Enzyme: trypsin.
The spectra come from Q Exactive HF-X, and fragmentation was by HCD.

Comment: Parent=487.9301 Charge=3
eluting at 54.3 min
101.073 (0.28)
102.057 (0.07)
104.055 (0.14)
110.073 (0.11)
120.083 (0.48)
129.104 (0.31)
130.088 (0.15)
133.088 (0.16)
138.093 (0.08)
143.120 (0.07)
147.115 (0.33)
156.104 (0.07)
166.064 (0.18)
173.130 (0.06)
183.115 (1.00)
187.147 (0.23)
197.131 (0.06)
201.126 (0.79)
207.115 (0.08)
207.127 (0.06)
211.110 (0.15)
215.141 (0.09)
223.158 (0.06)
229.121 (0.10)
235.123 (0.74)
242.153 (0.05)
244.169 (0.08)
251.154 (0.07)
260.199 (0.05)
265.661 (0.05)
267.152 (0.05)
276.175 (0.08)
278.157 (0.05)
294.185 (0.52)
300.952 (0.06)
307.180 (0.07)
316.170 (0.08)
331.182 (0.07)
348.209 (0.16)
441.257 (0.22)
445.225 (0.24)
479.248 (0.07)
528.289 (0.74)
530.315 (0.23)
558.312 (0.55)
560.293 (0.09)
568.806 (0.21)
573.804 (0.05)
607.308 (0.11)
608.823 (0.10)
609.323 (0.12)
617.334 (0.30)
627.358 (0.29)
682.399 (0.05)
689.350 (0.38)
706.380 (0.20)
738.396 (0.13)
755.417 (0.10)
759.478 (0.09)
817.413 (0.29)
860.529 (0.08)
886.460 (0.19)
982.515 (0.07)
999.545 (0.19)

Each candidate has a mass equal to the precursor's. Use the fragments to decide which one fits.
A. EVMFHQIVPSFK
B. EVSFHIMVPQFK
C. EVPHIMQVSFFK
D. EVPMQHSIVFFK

Candidate C. b and y ion matches: 4 for A, 6 for B, 11 for C and 6 for D.

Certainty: very strong, 99%
Ion assignments: y1 at 147.115, y2 at 294.185, y3 at 441.257, y4 at 528.289, y5 at 627.358, y6 at 755.417, y7 at 886.460, y8 at 999.545, y9 2+ at 568.806, y10 2+ at 617.334, b2 at 229.121, y1-H2O at 129.104, y1-NH3 at 130.088, y2-H2O at 276.175, y6-NH3 at 738.396, y8-NH3 at 982.515, y9-NH3 2+ at 560.293, y10-NH3 2+ at 608.823, b2-H2O at 211.110, b4-H2O at 445.225, b5-H2O at 558.312, b6-H2O at 689.350, b7-H2O at 817.413, a1 at 102.057, a2 at 201.126, internal VP at 197.131, internal PH-CO at 207.127, internal HI-CO at 223.158, internal PH at 235.123, internal HI at 251.154, internal PHI at 348.209, internal PHIM at 479.248, internal PHIMQ at 607.308, internal PHIMQV at 706.380, Q immonium at 101.073, M immonium at 104.055, H immonium at 110.073, F immonium at 120.083, y10-NH3 2+ M+1 at 609.323